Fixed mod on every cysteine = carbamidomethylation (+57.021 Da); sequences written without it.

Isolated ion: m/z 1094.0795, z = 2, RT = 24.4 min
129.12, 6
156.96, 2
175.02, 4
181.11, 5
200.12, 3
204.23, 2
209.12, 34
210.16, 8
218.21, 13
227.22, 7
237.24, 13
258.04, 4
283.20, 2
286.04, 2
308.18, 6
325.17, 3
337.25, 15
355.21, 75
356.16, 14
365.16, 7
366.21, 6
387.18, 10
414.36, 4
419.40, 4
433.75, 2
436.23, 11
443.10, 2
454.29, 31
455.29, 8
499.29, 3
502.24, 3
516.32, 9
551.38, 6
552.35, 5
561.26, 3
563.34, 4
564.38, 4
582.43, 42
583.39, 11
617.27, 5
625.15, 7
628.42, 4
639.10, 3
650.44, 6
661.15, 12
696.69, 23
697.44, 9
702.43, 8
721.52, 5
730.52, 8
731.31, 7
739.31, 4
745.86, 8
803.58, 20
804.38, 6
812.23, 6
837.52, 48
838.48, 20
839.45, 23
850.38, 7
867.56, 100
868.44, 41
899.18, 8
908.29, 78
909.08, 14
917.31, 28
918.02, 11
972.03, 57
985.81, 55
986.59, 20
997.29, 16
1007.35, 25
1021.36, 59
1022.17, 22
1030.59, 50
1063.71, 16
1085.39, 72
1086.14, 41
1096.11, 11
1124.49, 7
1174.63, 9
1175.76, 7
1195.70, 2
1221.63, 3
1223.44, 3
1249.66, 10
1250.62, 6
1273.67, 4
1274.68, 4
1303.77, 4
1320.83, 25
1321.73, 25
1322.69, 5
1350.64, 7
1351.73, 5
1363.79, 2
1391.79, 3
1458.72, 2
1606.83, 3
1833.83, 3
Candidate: RTEETLHPVGEAAVDKVHAK - 0.99
Calculated monoisotopic mass: 2186.1444 Da | Mass error: +0.0 ppm | Matched intensity: 54% | Bonds covered: 15 of 19 | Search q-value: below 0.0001 | Protein's organism: Mycolicibacterium smegmatis | Observed mass: 2186.144 Da | Residues whose order the peaks leave open: R1-E3, P8-V9, G10-E11
Labelled peaks:
m/z 200.12: y2-H2O
m/z 218.21: y2
m/z 337.25: y3-H2O
m/z 355.21: y3
m/z 356.16: y3 13C
m/z 387.18: b3
m/z 436.23: y4-H2O
m/z 454.29: y4
m/z 455.29: y4 13C
m/z 499.29: b4-NH3
m/z 516.32: b4
m/z 564.38: y5-H2O
m/z 582.43: y5
m/z 583.39: y5 13C
m/z 617.27: b5
m/z 661.15: y13++ or b12++
m/z 696.69: b13++
m/z 697.44: y6
m/z 702.43: a6
m/z 730.52: b6
m/z 803.58: b15++
m/z 839.45: a7
m/z 850.38: b7-NH3
m/z 867.56: y8
m/z 868.44: y8 13C
m/z 917.31: b17++
m/z 985.81: b18++
m/z 1021.36: b19++
m/z 1063.71: b9
m/z 1085.39: parent-H2O++
m/z 1221.63: a11
m/z 1249.66: b11
m/z 1250.62: b11 13C
m/z 1320.83: y13
m/z 1321.73: y13 13C
m/z 1363.79: a13
m/z 1391.79: b13

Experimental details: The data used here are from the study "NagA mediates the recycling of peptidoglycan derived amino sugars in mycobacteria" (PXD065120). Organism(s): Mycolicibacterium smegmatis. Sample details: material: whole cells; medium: Middlebrook 7H9; time: mid-exponential phase (OD600 0.8); genotype: nagA deletion mutant. The protease used was trypsin. Acquisition instrument: Orbitrap Fusion. Expect fragment mass errors of up to 0.5 m/z.